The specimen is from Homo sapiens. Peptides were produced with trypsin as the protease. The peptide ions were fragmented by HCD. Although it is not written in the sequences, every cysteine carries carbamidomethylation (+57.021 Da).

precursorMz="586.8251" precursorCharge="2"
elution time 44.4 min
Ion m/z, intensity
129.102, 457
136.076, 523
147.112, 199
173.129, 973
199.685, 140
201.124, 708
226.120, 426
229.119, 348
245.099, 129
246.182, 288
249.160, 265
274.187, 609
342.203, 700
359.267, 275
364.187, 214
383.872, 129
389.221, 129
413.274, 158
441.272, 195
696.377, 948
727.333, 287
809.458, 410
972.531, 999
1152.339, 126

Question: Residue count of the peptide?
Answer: 10 residues long.

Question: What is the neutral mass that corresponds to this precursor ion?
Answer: 1171.636 Da, calculated as (m/z − 1.00728) × 2.

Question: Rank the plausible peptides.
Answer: TVYLGLHDVR (very high, 99%)

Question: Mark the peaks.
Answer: {"imm Y": 136.076, "a2": 173.129, "b2": 201.124, "y2": 274.187, "b3": 364.187, "y3": 389.221, "y6": 696.377, "y7": 809.458, "y8": 972.531}

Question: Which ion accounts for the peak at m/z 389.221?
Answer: At m/z 389.221: y3, corresponding to the last 3 residues (DVR), charge 1+.

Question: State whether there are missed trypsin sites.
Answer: It has none.

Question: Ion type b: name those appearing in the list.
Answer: b2 and b3.